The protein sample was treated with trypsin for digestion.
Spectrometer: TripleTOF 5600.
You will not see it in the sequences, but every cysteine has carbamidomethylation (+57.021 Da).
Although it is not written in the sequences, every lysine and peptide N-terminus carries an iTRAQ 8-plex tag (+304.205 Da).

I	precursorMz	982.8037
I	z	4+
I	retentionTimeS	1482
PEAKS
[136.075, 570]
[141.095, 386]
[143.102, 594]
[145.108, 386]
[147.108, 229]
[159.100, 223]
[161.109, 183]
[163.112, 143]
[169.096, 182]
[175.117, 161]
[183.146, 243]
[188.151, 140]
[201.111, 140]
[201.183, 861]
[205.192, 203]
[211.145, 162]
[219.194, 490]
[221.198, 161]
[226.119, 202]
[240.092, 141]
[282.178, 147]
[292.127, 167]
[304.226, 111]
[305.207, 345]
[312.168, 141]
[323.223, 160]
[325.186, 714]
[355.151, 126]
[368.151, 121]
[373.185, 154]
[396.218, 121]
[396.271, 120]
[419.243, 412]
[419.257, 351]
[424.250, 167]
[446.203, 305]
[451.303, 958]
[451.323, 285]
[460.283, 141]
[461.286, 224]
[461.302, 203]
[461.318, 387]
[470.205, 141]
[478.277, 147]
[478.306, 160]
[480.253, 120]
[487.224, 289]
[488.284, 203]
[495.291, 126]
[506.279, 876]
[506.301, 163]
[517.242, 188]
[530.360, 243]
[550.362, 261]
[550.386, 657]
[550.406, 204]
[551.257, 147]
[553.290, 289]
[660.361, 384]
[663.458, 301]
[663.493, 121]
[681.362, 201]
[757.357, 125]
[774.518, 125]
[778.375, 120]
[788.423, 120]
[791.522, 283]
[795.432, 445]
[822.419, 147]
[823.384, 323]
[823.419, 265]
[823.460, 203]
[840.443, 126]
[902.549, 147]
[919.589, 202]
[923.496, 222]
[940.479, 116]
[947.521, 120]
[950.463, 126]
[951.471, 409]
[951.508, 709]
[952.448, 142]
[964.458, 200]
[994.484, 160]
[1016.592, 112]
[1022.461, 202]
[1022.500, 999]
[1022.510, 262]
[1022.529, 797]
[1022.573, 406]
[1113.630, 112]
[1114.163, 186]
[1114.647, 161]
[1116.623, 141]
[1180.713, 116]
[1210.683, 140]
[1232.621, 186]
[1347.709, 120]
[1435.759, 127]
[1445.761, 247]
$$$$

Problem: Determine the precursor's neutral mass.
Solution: Neutral mass: 3927.186 Da; formula: (m/z − 1.00728) × 4.

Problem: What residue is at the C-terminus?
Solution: Residue: lysine (K).

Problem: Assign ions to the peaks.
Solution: 451.323 y1 +K | 550.386 y2 +V | 663.458 y3 +L | 791.522 y4 +Q | 396.271 y4^2 | 919.589 y5 +Q | 1113.630 y13^2 | 419.257 b1 +N | 506.279 b2 +S | 660.361 b4 +PG | 823.419 b5 +Y | 951.471 b6 +Q | 1022.529 b7 +A | 1445.761 b11 | 1116.623 b15^2 | 774.518 y4-17 | 902.549 y5-17 | 840.443 y11-17^2 | 488.284 b2-18 | 795.432 a5 | 282.178 internal APL | 325.186 internal PLN | 373.185 internal PQF | 446.203 internal PGYQ | 517.242 internal PGYQA | 136.075 immonium Y

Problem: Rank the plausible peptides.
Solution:
1. NSPGYQAPLNVEQPKPQFNYQQQLVK - 0.99

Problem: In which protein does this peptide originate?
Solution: DNA/RNA-binding protein Alba-like domain-containing protein (Ahy_B04g072291, A0A444ZMX2), residues 120 to 145; the same sequence is also encoded elsewhere (other genes: 1).